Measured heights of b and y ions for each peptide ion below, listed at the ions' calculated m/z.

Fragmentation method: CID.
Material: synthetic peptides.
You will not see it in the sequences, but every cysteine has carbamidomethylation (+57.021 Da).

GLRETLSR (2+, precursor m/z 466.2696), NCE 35
- 171.11;166 <b2>
- 175.12;633 <y1>
- 262.15;263 <y2>
- 279.16;26 <b5(2+)>
- 303.17;49 <y5(2+)>
- 327.21;330 <b3>
- 375.24;240 <y3>
- 379.21;98 <b7(2+)>
- 381.22;259 <y6(2+)>
- 437.76;228 <y7(2+)>
- 476.28;614 <y4>
- 557.30;177 <b5>
- 605.33;999 <y5>
- 670.39;700 <b6>
- 757.42;879 <b7>
- 761.43;80 <y6>

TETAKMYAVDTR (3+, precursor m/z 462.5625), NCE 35
- 175.12;5 <y1>
- 196.10;1 <y3(2+)>
- 231.10;140 <b2>
- 245.63;44 <y4(2+)>
- 266.14;1 <b5(2+)>
- 276.17;222 <y2>
- 281.15;13 <y5(2+)>
- 331.66;3 <b6(2+)>
- 332.15;11 <b3>
- 362.68;17 <y6(2+)>
- 391.19;132 <y3>
- 403.18;12 <b4>
- 413.19;22 <b7(2+)>
- 428.21;9 <y7(2+)>
- 448.71;43 <b8(2+)>
- 490.26;105 <y4>
- 492.25;33 <y8(2+)>
- 498.25;27 <b9(2+)>
- 527.77;52 <y9(2+)>
- 531.28;8 <b5>
- 555.76;89 <b10(2+)>
- 561.30;60 <y5>
- 578.29;999 <y10(2+)>
- 606.28;4 <b11(2+)>
- 642.82;27 <y11(2+)>
- 662.32;15 <b6>
- 724.36;14 <y6>
- 825.38;14 <b7>
- 855.40;8 <y7>
- 896.42;35 <b8>
- 983.50;1 <y8>
- 995.49;1 <b9>
- 1054.54;1 <y9>
- 1110.51;2 <b10>

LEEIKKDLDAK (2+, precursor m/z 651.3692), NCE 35
- 218.15;405 <y2>
- 243.13;217 <b2>
- 333.18;41 <y3>
- 371.23;10 <b6(2+)>
- 372.18;291 <b3>
- 409.24;15 <y7(2+)>
- 446.26;275 <y4>
- 465.78;64 <y8(2+)>
- 485.26;142 <b4>
- 485.28;142 <b8(2+)>
- 530.31;390 <y9(2+)>
- 542.80;93 <b9(2+)>
- 561.29;182 <y5>
- 578.32;71 <b10(2+)>
- 594.83;124 <y10(2+)>
- 613.36;45 <b5>
- 689.38;354 <y6>
- 741.45;85 <b6>
- 817.48;332 <y7>
- 856.48;280 <b7>
- 930.56;223 <y8>
- 969.56;68 <b8>
- 1059.60;119 <y9>
- 1084.59;999 <b9>
- 1155.63;166 <b10>
- 1188.65;6 <y10>

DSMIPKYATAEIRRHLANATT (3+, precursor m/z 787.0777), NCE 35
- 292.15;2 <y3>
- 334.11;315 <b3>
- 364.19;5 <y7(2+)>
- 406.19;8 <y4>
- 418.20;6 <b7(2+)>
- 442.24;67 <y8(2+)>
- 447.19;117 <b4>
- 477.23;10 <y5>
- 504.25;11 <b9(2+)>
- 520.29;18 <y9(2+)>
- 544.24;21 <b5>
- 576.83;563 <y10(2+)>
- 590.31;20 <y6>
- 641.35;52 <y11(2+)>
- 660.83;19 <b12(2+)>
- 672.34;78 <b6>
- 676.87;139 <y12(2+)>
- 727.37;540 <y7>
- 727.40;540 <y13(2+)>
- 738.88;61 <b13(2+)>
- 762.92;282 <y14(2+)>
- 816.93;32 <b14(2+)>
- 835.40;97 <b7>
- 844.45;724 <y15(2+)>
- 883.47;69 <y8>
- 885.46;28 <b15(2+)>
- 906.44;155 <b8>
- 908.49;495 <y16(2+)>
- 942.00;22 <b16(2+)>
- 977.52;56 <b17(2+)>
- 1007.49;13 <b9>
- 1013.56;999 <y18(2+)>
- 1034.54;16 <b18(2+)>
- 1039.58;25 <y9>
- 1070.06;11 <b19(2+)>
- 1079.08;305 <y19(2+)>
- 1120.58;19 <b20(2+)>
- 1122.60;11 <y20(2+)>
- 1152.66;41 <y10>
- 1207.57;78 <b11>
- 1281.70;4 <y11>
- 1320.65;1 <b12>
- 1352.74;4 <y12>
- 1524.82;1 <y14>

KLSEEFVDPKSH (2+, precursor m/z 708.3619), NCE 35
- 242.19;7 <b2>
- 243.11;73 <y2>
- 329.22;3 <b3>
- 371.20;11 <y3>
- 415.21;2 <y7(2+)>
- 458.26;15 <b4>
- 468.26;677 <y4>
- 479.74;1 <y8(2+)>
- 523.26;1 <b9(2+)>
- 544.26;2 <y9(2+)>
- 583.28;54 <y5>
- 587.30;56 <b5>
- 587.31;56 <b10(2+)>
- 587.77;56 <y10(2+)>
- 630.83;20 <b11(2+)>
- 644.31;47 <y11(2+)>
- 682.35;28 <y6>
- 734.37;18 <b6>
- 829.42;41 <y7>
- 833.44;74 <b7>
- 948.47;999 <b8>
- 958.46;29 <y8>
- 1045.52;5 <b9>
- 1087.51;6 <y9>
- 1173.61;70 <b10>
- 1174.54;67 <y10>
- 1260.65;31 <b11>
- 1287.62;20 <y11>